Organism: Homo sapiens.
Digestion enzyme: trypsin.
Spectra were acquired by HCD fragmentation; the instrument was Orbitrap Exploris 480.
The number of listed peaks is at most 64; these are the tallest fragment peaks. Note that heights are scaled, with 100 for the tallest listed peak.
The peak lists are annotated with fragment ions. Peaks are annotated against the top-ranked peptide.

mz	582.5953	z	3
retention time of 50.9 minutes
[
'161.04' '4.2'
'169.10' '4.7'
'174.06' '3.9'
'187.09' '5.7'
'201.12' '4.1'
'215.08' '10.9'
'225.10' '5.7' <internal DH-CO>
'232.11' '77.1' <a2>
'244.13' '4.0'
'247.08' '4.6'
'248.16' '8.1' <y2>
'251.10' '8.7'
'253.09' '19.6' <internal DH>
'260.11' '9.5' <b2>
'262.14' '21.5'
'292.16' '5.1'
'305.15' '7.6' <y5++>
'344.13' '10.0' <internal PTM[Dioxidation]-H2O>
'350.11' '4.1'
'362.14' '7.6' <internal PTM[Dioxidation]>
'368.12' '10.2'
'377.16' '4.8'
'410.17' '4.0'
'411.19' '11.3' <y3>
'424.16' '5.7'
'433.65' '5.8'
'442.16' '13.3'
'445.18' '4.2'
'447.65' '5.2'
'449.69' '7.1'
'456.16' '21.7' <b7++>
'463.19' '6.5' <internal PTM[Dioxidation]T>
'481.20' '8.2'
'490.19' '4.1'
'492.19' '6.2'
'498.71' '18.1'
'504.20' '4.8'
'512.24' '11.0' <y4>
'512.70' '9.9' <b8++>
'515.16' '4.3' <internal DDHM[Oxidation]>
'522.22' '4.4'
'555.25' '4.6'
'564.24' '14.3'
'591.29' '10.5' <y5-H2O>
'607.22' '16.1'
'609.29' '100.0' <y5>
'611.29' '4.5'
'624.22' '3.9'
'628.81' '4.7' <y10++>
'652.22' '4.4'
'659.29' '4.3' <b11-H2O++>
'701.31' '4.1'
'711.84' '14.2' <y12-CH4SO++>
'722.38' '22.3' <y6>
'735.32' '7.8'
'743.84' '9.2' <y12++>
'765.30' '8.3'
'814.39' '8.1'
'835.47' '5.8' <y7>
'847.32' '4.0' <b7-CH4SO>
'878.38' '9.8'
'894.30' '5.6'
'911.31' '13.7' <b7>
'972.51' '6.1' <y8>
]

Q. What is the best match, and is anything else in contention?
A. C[Carbamidomethyl]VDDHM[Oxidation]HLIPTM[Dioxidation]TK
Posterior probability: 0.90

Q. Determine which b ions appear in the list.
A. b2, b7 and b8.

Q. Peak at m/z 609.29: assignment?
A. m/z 609.29 is y5: the last 5 residues (PTMTK), charge 1+.

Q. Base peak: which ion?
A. The peak at m/z 609.29 belongs to y5, i.e. the last 5 residues (PTMTK), charge 1+.